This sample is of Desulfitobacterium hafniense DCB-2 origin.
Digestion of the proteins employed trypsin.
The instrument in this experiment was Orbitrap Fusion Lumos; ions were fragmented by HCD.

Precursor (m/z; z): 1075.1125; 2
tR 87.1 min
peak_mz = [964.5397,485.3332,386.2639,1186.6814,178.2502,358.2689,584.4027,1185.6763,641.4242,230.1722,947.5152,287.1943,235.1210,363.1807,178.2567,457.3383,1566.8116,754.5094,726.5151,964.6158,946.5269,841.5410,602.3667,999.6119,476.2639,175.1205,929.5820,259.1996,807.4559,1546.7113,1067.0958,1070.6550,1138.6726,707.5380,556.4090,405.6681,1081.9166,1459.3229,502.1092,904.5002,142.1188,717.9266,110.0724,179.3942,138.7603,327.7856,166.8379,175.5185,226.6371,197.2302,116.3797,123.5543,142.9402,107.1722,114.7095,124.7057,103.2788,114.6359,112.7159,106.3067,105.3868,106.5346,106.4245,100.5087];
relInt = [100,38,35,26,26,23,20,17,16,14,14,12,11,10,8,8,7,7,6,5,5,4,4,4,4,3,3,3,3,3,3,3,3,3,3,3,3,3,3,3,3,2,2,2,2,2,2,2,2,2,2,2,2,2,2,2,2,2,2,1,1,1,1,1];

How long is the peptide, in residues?
It has 19 residues.

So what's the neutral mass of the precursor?
From (m/z − 1.00728) × 2 we get 2148.210 Da.

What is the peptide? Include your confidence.
[TMT6plex]-GVVVGLSSAADPHQLSLNR (prob. 0.99)

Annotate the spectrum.
175.12 → y1
602.37 → y5
964.54 → y8
287.19 → b1
386.26 → b2
485.33 → b3
584.40 → b4
641.42 → b5
754.51 → b6
841.54 → b7
999.61 → b9
1070.66 → b10
1185.68 → b11
946.53 → y8-H2O
947.52 → y8-NH3
259.20 → a1
358.27 → a2
457.34 → a3
556.41 → a4
726.52 → a6
235.12 → internal PH
363.18 → internal PHQ
476.26 → internal PHQL
110.07 → H immonium
230.17 → cleaved tag

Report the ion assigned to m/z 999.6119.
m/z 999.6119 represents b9, namely the first 9 residues (GVVVGLSSA), charge 1+.

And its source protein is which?
Uncharacterized protein (Dhaf_4042, B8FT36), residues 93 to 111.